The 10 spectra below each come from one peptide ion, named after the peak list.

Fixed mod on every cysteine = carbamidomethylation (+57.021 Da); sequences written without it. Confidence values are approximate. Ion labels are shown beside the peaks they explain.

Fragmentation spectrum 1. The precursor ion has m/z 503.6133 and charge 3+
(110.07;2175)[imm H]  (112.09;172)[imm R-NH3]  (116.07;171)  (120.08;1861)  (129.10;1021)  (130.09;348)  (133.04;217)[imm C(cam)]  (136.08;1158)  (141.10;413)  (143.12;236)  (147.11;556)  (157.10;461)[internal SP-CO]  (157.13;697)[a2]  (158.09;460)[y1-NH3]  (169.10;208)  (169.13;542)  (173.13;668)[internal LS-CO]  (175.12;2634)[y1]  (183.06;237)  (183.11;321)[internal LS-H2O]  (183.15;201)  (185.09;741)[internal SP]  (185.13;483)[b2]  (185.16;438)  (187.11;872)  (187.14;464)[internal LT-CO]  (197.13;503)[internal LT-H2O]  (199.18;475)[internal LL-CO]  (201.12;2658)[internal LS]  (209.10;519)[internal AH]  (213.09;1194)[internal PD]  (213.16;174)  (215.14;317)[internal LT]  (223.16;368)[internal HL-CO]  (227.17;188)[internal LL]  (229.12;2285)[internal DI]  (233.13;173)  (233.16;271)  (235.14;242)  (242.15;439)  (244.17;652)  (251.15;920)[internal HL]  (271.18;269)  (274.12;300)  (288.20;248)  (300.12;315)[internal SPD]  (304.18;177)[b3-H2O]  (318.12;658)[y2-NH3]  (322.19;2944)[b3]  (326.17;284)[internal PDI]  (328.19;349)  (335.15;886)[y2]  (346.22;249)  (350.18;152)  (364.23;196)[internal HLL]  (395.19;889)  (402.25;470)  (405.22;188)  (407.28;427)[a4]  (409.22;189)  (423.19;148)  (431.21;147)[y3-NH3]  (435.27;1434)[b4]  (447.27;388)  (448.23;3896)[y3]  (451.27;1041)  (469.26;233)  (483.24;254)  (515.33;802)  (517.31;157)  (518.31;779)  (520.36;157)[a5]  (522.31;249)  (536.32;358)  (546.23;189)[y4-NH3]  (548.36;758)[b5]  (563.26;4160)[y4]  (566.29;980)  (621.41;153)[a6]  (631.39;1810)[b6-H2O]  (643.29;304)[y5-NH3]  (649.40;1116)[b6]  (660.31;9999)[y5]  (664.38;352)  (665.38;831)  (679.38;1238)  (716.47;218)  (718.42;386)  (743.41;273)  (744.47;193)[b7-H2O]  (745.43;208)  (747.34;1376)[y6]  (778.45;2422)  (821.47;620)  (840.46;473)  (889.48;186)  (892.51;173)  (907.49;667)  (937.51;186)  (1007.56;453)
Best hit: LAHLLTLSPDICR (0.99)
Mods: only the fixed ones
Matched intensity: 65%
Backbone bonds with an ion: 11 of 12

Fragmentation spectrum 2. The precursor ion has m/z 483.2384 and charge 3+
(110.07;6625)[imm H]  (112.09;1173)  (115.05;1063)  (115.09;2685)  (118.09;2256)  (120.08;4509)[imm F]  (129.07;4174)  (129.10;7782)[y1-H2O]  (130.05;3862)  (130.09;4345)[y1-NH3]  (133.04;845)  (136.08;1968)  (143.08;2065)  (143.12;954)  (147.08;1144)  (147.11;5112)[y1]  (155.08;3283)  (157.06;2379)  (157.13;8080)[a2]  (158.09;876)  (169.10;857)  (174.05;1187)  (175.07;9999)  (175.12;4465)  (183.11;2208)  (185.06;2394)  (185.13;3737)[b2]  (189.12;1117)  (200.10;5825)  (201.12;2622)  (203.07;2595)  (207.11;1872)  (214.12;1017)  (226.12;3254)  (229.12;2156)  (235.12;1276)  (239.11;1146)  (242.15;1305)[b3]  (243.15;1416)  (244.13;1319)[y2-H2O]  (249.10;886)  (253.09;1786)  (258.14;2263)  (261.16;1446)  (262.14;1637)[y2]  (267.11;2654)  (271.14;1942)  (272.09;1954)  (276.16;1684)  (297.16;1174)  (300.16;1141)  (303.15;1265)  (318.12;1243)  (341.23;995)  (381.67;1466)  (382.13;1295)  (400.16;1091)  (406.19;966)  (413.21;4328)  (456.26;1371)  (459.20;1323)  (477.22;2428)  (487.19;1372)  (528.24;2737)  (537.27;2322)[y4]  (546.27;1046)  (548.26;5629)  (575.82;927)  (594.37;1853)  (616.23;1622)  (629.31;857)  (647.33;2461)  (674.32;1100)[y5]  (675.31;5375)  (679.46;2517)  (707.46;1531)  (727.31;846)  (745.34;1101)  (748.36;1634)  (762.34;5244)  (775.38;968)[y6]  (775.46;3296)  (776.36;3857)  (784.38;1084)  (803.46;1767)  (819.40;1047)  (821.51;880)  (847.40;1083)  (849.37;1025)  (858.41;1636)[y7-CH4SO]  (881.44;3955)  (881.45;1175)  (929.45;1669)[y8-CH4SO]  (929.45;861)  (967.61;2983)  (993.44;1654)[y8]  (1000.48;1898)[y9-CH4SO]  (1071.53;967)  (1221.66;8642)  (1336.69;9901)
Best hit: LAGAAAAM(+15.99)THFQDK (0.99)
Mods: oxidation on M8
Matched intensity: 23%
Backbone bonds with an ion: 8 of 13

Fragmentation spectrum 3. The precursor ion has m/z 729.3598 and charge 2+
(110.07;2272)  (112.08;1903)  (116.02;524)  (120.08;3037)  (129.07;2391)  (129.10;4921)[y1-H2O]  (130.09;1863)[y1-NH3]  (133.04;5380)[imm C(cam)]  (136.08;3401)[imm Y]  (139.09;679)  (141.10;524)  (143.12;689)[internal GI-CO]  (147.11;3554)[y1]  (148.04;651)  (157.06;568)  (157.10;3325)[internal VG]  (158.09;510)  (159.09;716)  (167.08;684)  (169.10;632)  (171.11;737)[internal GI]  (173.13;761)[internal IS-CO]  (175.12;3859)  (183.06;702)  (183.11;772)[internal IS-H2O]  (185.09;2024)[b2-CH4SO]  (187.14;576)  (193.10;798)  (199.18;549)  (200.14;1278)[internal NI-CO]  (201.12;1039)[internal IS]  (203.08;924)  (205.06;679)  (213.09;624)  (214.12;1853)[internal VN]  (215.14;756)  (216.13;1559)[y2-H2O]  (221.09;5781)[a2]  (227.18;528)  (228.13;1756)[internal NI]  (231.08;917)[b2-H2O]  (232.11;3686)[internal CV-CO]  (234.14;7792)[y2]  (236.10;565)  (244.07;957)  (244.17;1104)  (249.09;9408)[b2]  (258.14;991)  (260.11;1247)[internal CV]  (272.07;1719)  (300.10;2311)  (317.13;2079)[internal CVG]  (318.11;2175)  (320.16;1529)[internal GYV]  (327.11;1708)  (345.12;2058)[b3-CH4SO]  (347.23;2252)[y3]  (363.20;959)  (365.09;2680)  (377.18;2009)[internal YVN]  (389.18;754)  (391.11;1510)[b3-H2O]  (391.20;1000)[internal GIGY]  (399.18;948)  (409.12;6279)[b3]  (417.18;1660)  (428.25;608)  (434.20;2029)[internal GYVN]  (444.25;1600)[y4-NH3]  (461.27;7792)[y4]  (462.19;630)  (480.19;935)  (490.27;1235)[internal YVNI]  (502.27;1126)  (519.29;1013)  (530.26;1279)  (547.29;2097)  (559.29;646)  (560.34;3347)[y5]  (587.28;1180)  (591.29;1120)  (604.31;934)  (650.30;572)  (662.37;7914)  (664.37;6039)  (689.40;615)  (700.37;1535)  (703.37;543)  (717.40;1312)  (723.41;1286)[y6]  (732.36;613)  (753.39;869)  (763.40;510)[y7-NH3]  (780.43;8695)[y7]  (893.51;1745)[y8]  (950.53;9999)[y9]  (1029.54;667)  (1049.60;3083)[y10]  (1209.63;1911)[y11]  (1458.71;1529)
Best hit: M(+15.99)TCVGIGYVNISK (0.99)
Mods: oxidation on M1
Matched intensity: 62%
Backbone bonds with an ion: 11 of 12

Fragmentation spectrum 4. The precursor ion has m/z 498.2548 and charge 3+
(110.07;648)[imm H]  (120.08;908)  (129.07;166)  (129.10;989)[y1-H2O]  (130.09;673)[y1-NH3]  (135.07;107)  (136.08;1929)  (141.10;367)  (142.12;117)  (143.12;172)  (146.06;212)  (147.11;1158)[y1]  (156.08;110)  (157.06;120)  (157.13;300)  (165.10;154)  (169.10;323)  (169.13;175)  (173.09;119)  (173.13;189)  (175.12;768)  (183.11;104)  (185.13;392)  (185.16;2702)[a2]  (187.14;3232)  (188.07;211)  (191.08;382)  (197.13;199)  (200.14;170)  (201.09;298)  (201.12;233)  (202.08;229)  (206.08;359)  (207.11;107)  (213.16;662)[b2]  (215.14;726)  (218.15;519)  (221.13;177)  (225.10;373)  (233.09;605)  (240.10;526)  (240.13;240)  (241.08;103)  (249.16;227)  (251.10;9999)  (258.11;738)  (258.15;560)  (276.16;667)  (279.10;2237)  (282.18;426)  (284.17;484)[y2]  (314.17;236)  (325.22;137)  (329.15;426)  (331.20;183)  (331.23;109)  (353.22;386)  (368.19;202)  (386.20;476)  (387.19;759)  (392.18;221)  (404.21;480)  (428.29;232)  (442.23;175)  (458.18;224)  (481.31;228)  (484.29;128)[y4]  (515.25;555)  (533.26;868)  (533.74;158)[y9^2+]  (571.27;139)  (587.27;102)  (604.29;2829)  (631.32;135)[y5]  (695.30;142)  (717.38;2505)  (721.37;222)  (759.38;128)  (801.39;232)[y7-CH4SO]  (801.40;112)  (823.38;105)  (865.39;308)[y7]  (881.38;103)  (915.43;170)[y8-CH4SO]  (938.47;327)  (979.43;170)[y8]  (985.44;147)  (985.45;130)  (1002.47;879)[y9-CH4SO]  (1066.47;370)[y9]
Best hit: LVTISNSM(+15.99)M(+15.99)SLHK (0.90)
Mods: oxidation on M8 and oxidation on M9
Matched intensity: 19%
Backbone bonds with an ion: 8 of 12
Another precursor seems to contribute: AVSKTTDSVAEQEK (3+), giving b3 258.15, y2 276.16, y3 404.21, y4 533.26, y5 604.29

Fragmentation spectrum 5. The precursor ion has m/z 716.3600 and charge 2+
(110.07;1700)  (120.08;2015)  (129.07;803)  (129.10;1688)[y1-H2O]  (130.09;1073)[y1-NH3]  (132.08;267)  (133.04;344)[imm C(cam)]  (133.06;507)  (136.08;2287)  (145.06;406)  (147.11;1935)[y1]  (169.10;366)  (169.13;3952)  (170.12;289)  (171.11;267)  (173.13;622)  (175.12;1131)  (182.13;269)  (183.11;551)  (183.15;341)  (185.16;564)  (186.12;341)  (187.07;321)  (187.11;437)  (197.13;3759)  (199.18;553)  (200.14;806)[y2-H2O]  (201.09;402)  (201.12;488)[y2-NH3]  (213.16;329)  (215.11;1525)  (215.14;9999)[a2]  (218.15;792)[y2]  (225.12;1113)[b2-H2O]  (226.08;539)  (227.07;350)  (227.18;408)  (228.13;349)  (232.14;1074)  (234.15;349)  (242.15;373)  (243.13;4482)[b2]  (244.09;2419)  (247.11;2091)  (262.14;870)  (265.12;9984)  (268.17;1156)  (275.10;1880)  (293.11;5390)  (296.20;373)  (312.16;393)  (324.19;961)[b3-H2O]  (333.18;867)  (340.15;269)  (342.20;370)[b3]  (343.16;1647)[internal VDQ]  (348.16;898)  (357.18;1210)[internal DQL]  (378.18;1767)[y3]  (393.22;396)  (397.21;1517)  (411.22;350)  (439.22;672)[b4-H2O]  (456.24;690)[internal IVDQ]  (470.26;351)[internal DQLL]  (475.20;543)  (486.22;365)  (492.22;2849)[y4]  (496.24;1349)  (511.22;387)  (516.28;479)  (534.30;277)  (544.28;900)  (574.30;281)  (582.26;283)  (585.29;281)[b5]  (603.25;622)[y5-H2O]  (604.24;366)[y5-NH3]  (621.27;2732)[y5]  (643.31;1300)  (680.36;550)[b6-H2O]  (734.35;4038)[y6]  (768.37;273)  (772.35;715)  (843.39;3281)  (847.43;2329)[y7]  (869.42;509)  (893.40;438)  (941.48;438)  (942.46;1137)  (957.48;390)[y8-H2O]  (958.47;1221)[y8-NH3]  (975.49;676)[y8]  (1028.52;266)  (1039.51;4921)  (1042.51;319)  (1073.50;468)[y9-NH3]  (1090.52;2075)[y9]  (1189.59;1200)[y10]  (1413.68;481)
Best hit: EIVDQLLENCAK (0.99)
Mods: only the fixed ones
Matched intensity: 40%
Backbone bonds with an ion: 10 of 11

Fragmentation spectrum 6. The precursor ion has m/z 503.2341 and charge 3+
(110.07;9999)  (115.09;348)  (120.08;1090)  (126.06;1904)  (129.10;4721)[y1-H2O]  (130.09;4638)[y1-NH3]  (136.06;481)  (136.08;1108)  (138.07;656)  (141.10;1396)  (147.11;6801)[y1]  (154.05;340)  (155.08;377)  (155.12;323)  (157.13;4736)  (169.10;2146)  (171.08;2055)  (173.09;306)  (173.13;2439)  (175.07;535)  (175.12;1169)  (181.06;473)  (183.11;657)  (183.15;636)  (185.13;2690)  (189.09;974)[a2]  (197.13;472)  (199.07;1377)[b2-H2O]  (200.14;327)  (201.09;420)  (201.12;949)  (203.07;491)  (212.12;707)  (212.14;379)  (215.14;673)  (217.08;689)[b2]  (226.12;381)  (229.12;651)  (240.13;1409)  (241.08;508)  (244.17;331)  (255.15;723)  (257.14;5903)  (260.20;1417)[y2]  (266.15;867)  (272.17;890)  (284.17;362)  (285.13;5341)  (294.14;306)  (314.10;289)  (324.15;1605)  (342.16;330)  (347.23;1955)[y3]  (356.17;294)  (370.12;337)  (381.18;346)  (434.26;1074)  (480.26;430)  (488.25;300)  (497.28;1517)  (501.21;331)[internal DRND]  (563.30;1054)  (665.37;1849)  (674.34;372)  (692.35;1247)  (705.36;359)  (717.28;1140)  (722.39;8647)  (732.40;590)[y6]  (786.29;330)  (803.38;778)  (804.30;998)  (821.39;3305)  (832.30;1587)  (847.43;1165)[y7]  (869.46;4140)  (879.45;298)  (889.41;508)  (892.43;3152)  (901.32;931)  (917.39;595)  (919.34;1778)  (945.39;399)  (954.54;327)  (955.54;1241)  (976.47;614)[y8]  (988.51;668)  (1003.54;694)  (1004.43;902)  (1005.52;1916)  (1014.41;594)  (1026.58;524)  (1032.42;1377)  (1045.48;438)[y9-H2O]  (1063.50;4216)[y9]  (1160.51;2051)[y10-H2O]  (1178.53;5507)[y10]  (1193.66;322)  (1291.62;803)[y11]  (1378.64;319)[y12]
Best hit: ESLDSEDRNDSIK (0.99)
Mods: none
Matched intensity: 27%
Backbone bonds with an ion: 10 of 12

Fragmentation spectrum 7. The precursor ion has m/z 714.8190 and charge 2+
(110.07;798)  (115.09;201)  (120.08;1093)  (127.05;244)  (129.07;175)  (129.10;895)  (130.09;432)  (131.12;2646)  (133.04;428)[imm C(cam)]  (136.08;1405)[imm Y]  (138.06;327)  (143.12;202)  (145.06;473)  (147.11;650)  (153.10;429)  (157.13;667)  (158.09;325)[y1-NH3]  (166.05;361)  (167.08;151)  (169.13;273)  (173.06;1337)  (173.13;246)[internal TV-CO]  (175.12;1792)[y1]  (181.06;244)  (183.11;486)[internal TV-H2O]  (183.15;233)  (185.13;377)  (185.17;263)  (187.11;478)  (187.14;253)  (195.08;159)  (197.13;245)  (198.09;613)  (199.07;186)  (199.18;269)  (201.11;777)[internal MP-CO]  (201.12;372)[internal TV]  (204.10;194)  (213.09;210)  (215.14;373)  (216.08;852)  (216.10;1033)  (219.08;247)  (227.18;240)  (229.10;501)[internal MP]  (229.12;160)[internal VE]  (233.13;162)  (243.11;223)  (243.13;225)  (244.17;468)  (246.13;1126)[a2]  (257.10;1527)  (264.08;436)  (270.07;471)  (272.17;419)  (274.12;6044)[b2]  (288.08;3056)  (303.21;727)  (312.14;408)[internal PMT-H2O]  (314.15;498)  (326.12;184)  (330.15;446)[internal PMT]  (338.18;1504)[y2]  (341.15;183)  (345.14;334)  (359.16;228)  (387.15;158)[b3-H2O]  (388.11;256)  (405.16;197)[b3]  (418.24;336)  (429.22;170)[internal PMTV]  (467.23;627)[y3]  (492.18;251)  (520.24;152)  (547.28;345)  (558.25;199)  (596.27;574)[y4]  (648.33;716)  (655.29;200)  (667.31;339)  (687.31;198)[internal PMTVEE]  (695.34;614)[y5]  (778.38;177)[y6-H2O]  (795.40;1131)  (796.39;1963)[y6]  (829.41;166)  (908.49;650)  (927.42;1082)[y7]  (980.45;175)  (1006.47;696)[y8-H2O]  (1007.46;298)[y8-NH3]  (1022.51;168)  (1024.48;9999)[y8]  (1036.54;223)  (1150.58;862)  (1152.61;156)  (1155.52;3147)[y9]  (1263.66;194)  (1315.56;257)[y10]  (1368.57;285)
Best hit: ICMPMTVEEYR (0.99)
Mods: only the fixed ones
Matched intensity: 52%
Backbone bonds with an ion: 10 of 10

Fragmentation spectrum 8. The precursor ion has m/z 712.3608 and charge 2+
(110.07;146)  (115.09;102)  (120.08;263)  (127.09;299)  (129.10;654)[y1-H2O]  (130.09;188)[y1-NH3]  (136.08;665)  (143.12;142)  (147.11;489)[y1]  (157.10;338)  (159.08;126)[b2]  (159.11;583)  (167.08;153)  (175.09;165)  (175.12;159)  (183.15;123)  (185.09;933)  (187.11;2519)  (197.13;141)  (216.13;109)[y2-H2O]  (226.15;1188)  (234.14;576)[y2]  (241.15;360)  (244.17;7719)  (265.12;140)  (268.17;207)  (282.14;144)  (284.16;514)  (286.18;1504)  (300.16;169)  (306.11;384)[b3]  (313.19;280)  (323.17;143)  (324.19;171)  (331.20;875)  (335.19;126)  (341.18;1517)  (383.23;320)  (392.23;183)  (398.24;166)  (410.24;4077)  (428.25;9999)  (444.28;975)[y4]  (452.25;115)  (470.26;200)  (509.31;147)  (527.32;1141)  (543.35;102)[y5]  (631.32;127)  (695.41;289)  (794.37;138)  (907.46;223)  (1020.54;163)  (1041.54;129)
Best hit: TGM(+15.99)ESLM(+15.99)VVPISK (0.85) or something else (0.15)
Mods: oxidation on M3 and oxidation on M7
Matched intensity: 8%
Backbone bonds with an ion: 6 of 12

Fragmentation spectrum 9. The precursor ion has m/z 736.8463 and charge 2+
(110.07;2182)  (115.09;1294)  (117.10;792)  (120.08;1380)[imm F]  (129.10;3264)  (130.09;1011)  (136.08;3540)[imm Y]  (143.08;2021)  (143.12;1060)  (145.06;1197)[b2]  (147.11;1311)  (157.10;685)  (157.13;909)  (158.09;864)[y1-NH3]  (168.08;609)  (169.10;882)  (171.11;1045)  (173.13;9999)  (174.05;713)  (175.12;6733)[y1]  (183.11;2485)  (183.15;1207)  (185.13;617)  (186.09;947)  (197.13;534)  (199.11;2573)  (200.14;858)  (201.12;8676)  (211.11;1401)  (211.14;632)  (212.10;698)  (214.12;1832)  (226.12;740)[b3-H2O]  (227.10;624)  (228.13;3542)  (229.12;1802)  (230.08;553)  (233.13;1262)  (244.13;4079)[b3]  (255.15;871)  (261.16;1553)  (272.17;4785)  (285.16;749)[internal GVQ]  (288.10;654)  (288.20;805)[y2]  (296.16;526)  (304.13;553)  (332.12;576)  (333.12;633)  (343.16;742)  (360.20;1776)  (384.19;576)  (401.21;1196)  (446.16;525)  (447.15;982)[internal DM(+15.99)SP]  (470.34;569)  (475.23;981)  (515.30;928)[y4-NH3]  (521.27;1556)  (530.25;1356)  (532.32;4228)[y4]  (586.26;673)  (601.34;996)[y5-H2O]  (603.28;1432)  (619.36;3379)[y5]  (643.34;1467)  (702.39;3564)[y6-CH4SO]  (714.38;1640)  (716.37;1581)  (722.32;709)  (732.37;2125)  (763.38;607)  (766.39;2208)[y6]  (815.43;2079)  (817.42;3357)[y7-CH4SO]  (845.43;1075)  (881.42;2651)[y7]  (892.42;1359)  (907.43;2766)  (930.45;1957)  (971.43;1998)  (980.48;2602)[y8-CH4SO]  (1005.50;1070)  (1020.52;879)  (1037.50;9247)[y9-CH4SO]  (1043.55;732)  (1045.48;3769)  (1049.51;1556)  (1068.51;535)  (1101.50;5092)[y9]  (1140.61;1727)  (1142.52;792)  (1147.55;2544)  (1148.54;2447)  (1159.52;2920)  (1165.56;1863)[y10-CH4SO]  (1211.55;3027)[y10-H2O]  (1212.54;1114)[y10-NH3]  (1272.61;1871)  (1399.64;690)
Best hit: SGVQGYDM(+15.99)SPFIR (0.99)
Mods: oxidation on M8
Matched intensity: 35%
Backbone bonds with an ion: 9 of 12

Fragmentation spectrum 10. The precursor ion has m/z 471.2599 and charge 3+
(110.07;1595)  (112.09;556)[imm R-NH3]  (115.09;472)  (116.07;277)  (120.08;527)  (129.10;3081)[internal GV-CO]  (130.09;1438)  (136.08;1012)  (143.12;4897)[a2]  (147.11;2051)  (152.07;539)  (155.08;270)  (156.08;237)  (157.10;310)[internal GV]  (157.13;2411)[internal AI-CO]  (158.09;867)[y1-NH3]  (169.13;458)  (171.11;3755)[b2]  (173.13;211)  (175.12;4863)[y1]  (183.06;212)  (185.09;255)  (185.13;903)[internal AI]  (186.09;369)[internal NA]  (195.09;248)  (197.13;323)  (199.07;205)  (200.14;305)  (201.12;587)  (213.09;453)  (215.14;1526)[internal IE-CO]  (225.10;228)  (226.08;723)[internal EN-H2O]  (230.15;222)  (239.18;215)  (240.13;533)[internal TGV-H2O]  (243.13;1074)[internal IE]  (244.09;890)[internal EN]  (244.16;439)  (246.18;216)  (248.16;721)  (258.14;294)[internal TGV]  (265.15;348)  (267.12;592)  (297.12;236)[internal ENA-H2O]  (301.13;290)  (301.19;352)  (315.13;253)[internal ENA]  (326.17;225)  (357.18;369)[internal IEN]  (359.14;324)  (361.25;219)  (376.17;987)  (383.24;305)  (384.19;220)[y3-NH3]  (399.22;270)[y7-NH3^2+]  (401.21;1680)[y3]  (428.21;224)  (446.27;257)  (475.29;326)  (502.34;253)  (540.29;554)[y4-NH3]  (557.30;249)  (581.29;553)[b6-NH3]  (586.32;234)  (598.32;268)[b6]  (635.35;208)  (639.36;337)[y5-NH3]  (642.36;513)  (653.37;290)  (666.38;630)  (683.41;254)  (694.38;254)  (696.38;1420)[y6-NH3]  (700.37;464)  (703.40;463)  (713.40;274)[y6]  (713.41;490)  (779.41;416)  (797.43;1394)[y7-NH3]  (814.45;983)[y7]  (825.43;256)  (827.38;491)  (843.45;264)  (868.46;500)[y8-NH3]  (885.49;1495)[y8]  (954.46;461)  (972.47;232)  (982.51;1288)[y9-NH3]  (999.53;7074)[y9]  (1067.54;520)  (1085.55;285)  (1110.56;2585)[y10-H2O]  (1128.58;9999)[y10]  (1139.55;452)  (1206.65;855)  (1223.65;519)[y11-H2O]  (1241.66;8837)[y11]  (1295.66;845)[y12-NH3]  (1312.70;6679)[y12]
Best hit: VAIENATGVRPER (0.99)
Mods: none
Matched intensity: 74%
Backbone bonds with an ion: 9 of 12

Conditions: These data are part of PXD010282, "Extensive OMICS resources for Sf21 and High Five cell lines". Organisms in this study: Spodoptera frugiperda and Trichoplusia ni. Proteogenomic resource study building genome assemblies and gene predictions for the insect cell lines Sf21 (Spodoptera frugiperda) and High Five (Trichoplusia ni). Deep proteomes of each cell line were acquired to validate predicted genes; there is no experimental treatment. The proteins underwent trypsin digestion. Fragment peaks have been charge-reduced to 1+ wherever their charge could be determined.